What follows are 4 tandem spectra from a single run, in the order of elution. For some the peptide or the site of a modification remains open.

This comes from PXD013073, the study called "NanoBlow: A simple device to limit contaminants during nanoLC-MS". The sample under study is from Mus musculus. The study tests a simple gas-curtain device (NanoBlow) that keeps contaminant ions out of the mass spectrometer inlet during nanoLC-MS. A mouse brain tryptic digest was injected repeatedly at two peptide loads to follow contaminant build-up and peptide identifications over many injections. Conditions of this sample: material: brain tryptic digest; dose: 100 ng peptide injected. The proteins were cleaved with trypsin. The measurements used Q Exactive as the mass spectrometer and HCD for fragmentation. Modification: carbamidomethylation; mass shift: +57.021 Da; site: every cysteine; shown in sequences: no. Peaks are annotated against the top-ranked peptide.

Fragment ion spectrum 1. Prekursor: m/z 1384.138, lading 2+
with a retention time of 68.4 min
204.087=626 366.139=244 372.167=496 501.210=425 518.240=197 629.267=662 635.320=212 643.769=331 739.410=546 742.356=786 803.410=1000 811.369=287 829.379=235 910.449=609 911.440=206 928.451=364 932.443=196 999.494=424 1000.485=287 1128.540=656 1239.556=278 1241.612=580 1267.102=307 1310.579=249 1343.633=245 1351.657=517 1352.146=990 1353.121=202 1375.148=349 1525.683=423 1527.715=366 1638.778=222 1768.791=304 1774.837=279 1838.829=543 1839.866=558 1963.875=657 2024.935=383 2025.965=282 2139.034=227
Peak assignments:
- b3, 372.167
- b4, 501.210
- b5, 629.267
- y5, 635.320
- y7-CH4SO, 739.410
- b6, 742.356
- y7, 803.410
- b7-H2O, 811.369
- b7, 829.379
- b8-H2O, 910.449
- b8-NH3, 911.440
- b8, 928.451
- y8, 932.443
- b9, 999.494
- b10, 1128.540
- y10, 1239.556
- b11, 1241.612
- y11, 1310.579
- parent-NH3^2, 1375.148
- y13, 1525.683
- b14, 1527.715
- y14, 1638.778
- y16-CH4SO, 1774.837
- y16, 1838.829
- b17, 1963.875
- y18, 2024.935
Interpretation: AYHEQLSVAEITNACFEPANQM(ox)VK at M+1 (90%)
Mods: oxidation on M22 | Share of listed intensity explained: 68% | Backbone bonds with an ion: 14 of 23 | Stretches of unproven order: A1-H3, T12-N13, C15-F16, P18-A19, N20-K24

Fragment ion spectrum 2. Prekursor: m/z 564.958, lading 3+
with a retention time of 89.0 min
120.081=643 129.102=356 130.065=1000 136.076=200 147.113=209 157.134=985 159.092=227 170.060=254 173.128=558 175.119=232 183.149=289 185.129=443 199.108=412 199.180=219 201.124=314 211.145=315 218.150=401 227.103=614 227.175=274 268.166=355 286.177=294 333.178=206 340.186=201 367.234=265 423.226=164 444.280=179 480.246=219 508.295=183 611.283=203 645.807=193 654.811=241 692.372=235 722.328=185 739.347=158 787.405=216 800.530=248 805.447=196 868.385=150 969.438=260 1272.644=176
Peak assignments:
- imm. F, 120.081
- y1-H2O, 129.102
- y1, 147.113
- a2, 157.134
- b2, 185.129
- PE-CO internal, 199.108
- y2-NH3, 201.124
- y2, 218.150
- PE internal, 227.103
- b3-H2O, 268.166
- b3, 286.177
- y3, 333.178
- PEL internal, 340.186
- b4-H2O, 367.234
- y4, 480.246
- y5, 611.283
- y11-H2O^2, 645.807
- y11^2, 654.811
- y6-NH3, 722.328
- y6, 739.347
- y7, 868.385
- y8, 969.438
Interpretation: ALTVPELTQ(deam)QMFDAK (98%)
Mods: deamidation on Q9 | Share of listed intensity explained: 59% | Backbone bonds with an ion: 11 of 14 | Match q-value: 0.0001 | Stretches of unproven order: A1-L2, P5-L7

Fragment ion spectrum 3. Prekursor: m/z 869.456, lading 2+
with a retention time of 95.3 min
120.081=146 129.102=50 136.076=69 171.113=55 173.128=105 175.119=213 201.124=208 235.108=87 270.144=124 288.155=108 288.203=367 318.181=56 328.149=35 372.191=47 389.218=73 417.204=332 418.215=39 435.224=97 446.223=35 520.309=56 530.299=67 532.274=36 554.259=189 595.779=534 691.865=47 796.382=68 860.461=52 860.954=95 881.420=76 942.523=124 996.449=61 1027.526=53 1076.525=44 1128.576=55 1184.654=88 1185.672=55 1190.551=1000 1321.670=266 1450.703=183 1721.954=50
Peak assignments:
- imm. F, 120.081
- b2, 171.113
- y1, 175.119
- y2, 288.203
- b3, 318.181
- EPT internal, 328.149
- y4, 532.274
- b5, 554.259
- b7, 796.382
- parent-H2O^2, 860.461
- y8, 942.523
- y10, 1184.654
- b12, 1321.670
- b13, 1450.703
Interpretation: AVFVDLEPTVIDEIR and a sodium ion in place of a proton (+21.982 Da), position not fixed by the fragments (90%)

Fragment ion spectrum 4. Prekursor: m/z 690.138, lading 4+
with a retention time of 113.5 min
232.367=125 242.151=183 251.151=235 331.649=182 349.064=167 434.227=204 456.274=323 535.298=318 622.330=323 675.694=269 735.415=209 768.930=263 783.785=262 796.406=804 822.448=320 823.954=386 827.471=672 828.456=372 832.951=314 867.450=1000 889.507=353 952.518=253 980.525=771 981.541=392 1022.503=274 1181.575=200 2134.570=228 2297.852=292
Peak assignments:
- LQ internal, 242.151
- IH internal, 251.151
- b8^2, 434.227
- b3, 456.274
- y14^2, 768.930
- b7, 796.406
- y15-H2O^2, 823.954
- y8, 828.456
- y15^2, 832.951
- b8, 867.450
- y16^2, 889.507
- b9, 980.525
- y18^2, 981.541
Interpretation: RWLPAGDALLQMITIHLPSPVTAQ(deam)K (70%); alternatively RWLPAGDALLQ(deam)MITIHLPSPVTAQK (5%); alternatively other (25%)
The site of the modification is ambiguous.